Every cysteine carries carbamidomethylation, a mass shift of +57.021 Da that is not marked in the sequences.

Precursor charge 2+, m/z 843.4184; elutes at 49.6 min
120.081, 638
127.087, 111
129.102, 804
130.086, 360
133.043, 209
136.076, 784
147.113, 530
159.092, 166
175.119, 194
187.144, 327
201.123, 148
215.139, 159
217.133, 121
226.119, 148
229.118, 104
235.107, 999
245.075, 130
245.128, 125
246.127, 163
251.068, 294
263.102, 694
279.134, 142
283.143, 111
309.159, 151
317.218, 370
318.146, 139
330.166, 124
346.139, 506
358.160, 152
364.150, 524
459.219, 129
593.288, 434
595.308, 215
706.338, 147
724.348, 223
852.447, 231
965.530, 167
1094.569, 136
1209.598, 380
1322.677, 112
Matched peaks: 147.113 (y1+), 317.218 (y3+), 595.308 (y5+), 724.348 (y6+), 852.447 (y7+), 965.530 (y8+), 1094.569 (y9+), 1209.598 (y10+), 1322.677 (y11+), 263.102 (b2+), 364.150 (b3+), 129.102 (y1-H2O+), 130.086 (y1-NH3+), 706.338 (y6-H2O+), 346.139 (b3-H2O+), 459.219 (b4-H2O+), 235.107 (a2+), 187.144 (internal-TI-CO), 201.123 (internal-ID-CO), 215.139 (internal-TI), 229.118 (internal-ID), 245.075 (internal-DE), 330.166 (internal-TID), 358.160 (internal-IDE), 120.081 (immonium F), 136.076 (immonium Y)
Proposed sequence: DFTIDELKEYDGIK
Confidence in the match: 99%
Theoretical neutral mass: 1684.8196 Da
Mass error: +1.6 ppm
Bond coverage: 10 of 13
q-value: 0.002

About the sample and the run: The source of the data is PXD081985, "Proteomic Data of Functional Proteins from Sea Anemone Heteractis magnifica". Sample details: organism: Heteractis magnifica; material: tentacle tissue. Peptides were produced with trypsin as the protease. The fragmentation method was HCD, and the measurements were made on Q Exactive.